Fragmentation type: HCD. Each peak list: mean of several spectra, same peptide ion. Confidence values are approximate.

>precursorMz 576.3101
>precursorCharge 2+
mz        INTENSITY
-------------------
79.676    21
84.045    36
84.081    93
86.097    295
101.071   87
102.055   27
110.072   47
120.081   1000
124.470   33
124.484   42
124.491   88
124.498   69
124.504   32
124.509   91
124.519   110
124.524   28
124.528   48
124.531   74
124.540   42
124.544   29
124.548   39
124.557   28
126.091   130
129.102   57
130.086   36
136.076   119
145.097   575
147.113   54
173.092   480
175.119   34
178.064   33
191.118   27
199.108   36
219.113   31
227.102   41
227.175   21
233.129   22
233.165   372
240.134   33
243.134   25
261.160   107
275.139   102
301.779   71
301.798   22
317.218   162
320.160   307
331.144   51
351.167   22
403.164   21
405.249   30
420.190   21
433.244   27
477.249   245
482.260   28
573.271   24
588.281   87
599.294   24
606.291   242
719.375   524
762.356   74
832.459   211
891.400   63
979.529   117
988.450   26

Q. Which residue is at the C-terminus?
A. Lysine (K).

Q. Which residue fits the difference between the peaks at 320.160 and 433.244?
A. The match is leucine or isoleucine (L/I): gap 113.084, residue mass 113.084.

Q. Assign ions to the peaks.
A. imm F (120.081) | a2 (145.097) | y5 (719.375) | b2 (173.092) | internal FI-28 (233.165) | b3 (320.160) | imm L/I (86.097) | y3 (477.249) | y4 (606.291) | y6 (832.459) | y2 (317.218) | imm K(ac)-17 (126.091) | y7 (979.529) | internal FI (261.160) | imm K-17 (84.081) | y4-18 (588.281) | y1-18 (129.102) | y1 (147.113) | internal C[+57.0215]K[+42.0106] (331.144) | y1-17 (130.086) | imm E-18 (84.045) | internal AF (219.113) | a4 (405.249) | internal AF-28 (191.118) | imm E (102.055) | b4 (433.244) | internal LE (243.134) | internal LEC[+57.0215]K[+42.0106] (573.271) | internal LEC[+57.0215] (403.164) | internal IL (227.175)

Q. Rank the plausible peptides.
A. TAFILEC[+57.0215]K[+42.0106]K
Conf.: confident

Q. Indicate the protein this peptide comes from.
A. Tryptophan biosynthesis protein TrpCF (trpC, P00909), residues 49 to 57.